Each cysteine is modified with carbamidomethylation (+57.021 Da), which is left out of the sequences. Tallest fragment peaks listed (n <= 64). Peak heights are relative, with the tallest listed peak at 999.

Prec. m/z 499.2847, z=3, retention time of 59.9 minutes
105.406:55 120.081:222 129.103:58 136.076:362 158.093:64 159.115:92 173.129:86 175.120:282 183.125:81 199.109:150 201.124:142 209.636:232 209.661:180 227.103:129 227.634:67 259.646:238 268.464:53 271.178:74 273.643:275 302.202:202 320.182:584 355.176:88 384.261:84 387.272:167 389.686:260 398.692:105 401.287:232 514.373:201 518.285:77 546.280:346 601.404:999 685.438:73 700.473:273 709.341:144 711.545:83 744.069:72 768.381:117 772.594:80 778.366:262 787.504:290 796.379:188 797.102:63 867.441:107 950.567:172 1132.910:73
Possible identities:
1) [Delta:H(2)C(2)]-RHPEYSVSLLLR, 0.90
Modifications: an acetaldehyde adduct on the N-terminus; Calculated monoisotopic mass: 1494.8307 Da; Measured neutral mass: 1494.832 Da; Residues the ladder does not order: P3-E4
Matched peaks:
105.406 55 ?
120.081 222 ?
129.103 58 ?
136.076 362 imm. Y
158.093 64 y1-NH3
159.115 92 ?
173.129 86 int(SL-CO)
175.120 282 y1
183.125 81 b1
199.109 150 int(PE-CO)
201.124 142 int(SL)
209.636 232 ?
209.661 180 ?
227.103 129 int(PE)
227.634 67 ?
259.646 238 ?
268.464 53 ?
271.178 74 y2-NH3
273.643 275 b4 2+
302.202 202 ?
320.182 584 b2
355.176 88 b5 2+
384.261 84 y3-NH3
387.272 167 ?
389.686 260 b6-H2O 2+
398.692 105 b6 2+
401.287 232 y3
514.373 201 y4
518.285 77 a4
546.280 346 b4
601.404 999 y5
685.438 73 ?
700.473 273 y6
709.341 144 b5
711.545 83 ?
744.069 72 ?
768.381 117 a6
772.594 80 ?
778.366 262 b6-H2O
787.504 290 y7
796.379 188 b6
797.102 63 ?
867.441 107 ?
950.567 172 y8
1132.910 73 ?

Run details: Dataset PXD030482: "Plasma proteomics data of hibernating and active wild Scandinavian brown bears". Taxon: Ursus arctos arctos. Sample details: material: blood plasma (EDTA); extract: 50K MWCO filter permeate. Digested with trypsin. Setup: Q Exactive HF, HCD.